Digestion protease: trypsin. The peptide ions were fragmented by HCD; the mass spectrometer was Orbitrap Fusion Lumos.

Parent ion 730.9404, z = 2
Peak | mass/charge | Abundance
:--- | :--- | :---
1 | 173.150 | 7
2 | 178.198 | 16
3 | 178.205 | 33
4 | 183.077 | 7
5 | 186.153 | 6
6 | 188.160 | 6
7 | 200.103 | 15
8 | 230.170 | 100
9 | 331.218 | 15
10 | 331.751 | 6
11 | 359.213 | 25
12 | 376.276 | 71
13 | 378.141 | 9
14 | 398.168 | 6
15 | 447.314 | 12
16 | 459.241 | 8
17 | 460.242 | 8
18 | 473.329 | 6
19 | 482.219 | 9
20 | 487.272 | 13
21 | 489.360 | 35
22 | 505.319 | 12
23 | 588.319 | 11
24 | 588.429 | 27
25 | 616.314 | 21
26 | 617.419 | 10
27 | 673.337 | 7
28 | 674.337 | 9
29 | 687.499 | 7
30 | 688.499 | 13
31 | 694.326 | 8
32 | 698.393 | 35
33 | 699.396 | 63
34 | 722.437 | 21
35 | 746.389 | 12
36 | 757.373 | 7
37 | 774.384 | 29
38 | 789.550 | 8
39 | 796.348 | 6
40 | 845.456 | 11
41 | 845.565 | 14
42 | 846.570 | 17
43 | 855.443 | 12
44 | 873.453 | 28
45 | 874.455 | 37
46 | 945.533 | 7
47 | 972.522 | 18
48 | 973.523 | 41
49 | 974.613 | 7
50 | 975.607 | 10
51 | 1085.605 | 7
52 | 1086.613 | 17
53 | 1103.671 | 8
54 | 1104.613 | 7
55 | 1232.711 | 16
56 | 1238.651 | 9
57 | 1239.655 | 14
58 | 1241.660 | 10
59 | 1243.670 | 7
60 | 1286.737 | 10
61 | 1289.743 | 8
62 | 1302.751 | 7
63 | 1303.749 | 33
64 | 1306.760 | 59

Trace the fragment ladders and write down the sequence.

Precursor m/z 730.9404, charge 2+, neutral mass 1459.866 Da.

In the y series, reading runs from the C-terminus and begins at water plus a proton (19.018):
y1 376.276: +357.258 = K(+229.16)
y2 489.360: +113.084 = L/I
y3 588.429: +99.069 = V
y4 687.499: +99.070 = V
y6 845.565: +158.066 = a gap that fits A + S, or G + T (order open)
y7 974.613: +129.048 = E
Between the last y ion and the whole peptide (MH+): 486.26 = a gap that fits A + W, or C(+57.02) + P, or E + Q, after taking off the terminal +229.16 (order open)

From the N-terminus, the b series, with one proton (1.007) as its origin:
b1 359.213: +358.206 = E with the terminal +229.16
b2 487.272: +128.059 = Q
b3 616.314: +129.042 = E
b4 673.337: +57.023 = G
b5 774.384: +101.047 = T
b6 873.453: +99.069 = V
b7 972.522: +99.069 = V
b8 1085.605: +113.083 = L/I
Mass difference, last b ion to MH+ minus H2O: 357.26 = K(+229.16)

Calculated mass 1459.865 Da; matched peptide [TMT6plex]-EQEGTVVLK[TMT6plex]. The ladders do not distinguish L from I.

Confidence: confident
What each peak is:
- y1, 376.276
- y2, 489.360
- y3, 588.429
- y4, 687.499
- y6, 845.565
- y7, 974.613
- b1, 359.213
- b2, 487.272
- b3, 616.314
- b4, 673.337
- b5, 774.384
- b6, 873.453
- b7, 972.522
- b8, 1085.605
- b6-H2O, 855.443
- a1, 331.218
- a3, 588.319
- a5, 746.389
- a6, 845.456
- tag ion, 230.170